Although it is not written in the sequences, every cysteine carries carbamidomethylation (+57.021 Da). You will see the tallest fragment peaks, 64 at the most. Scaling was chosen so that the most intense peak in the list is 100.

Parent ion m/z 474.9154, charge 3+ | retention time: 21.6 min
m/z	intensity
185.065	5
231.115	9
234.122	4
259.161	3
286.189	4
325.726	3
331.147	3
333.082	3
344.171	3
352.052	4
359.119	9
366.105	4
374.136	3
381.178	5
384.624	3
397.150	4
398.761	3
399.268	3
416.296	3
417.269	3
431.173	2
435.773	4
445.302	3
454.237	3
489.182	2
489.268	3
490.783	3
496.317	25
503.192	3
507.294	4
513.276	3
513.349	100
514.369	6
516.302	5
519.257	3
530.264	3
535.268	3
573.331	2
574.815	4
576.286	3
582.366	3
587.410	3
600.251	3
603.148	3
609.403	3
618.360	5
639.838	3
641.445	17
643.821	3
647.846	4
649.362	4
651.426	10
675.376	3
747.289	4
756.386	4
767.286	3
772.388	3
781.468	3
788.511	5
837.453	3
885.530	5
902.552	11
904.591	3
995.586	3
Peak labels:
416.30	y3
513.35	y4
641.45	y5
788.51	y6
902.55	y7
516.30	y8++
286.19	y2-NH3
399.27	y3-NH3
496.32	y4-NH3
885.53	y7-NH3
507.29	y8-H2O++
374.14	b3-H2O
359.12	int(DEN)
519.26	int(ENFK)
Leading candidate: EFDENFKPLKR (firm, 99%)
Mods: none; Mass error: -4.2 ppm; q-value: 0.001; Neutral mass: 1421.724 Da; Specificity: one end was not made by the enzyme

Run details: Species in the dataset: Saccharomyces cerevisiae and Escherichia coli str. K-12 substr. W3110. Recorded for this sample: extract: newly synthesised protein eluate (amino acid-blocked streptavidin beads). The protease here was trypsin. The mass spectrometer was Bruker Daltonics timsTOF series.